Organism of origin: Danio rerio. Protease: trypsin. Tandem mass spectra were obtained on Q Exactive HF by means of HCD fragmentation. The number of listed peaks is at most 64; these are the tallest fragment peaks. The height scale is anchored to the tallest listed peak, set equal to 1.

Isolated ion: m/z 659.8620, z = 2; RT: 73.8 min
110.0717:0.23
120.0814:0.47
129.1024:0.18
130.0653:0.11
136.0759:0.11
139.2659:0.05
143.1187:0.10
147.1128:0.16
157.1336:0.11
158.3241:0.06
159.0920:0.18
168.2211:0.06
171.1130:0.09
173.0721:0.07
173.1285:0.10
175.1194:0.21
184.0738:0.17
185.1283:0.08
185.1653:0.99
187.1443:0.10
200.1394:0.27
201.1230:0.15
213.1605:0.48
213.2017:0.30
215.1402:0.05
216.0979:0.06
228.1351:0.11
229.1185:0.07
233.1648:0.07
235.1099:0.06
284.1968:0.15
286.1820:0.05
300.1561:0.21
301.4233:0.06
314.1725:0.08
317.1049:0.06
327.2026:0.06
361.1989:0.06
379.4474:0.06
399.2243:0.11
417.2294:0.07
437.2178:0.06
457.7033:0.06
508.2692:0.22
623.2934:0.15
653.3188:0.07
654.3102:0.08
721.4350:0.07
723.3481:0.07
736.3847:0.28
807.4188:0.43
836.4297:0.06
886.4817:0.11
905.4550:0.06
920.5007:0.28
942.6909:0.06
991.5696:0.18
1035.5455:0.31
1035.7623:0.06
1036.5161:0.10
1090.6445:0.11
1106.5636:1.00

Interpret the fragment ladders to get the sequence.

The precursor's neutral mass is 1317.709 Da, given m/z 659.8620 and charge 2+.

y series, reading in from the C-terminus, initial value water plus a proton (19.018):
y1 175.1194: +156.1016 = R
y2 361.1989: +186.0795 = W
y3 508.2692: +147.0703 = F
y4 623.2934: +115.0242 = D
y5 736.3847: +113.0913 = L/I
y6 807.4188: +71.0341 = A
y7 920.5007: +113.0819 = L/I
y(n) 1106.5636: +186.0629 = tentatively W, or A + D, or E + G, order unknown
Step from the last y ion to MH+: 212.15 = tentatively L/I + V, order unknown

The b series goes from the N-terminus, and its starting value is a proton (1.007):
b2 213.1605: +212.1532 = tentatively L/I + V, order unknown
b3 284.1968: +71.0363 = A
b4 399.2243: +115.0275 = D

So far the sequence reads [212.1532 Da]ADLALDFWR, with masses in place of the unread parts. L = Leu or Ile.

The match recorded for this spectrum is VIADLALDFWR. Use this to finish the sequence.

212.1532 = VI (calculated 212.152)
Its calculated mass is 1317.708 Da, and the precursor gives 1317.709.

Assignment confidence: near certain
Peak assignments: y9 = 1106.5636, a2 = 185.1653, b2 = 213.1605, imm. F = 120.0814, y6 = 807.4188, y5 = 736.3847, y7 = 920.5007, y3 = 508.2692, IAD internal = 300.1561, y1 = 175.1194, imm. W = 159.0920, y4 = 623.2934, b3 = 284.1968, DL-28 internal = 201.1230, b4 = 399.2243, IA-28 internal = 157.1336, IA internal = 185.1283, DL internal = 229.1185, y2 = 361.1989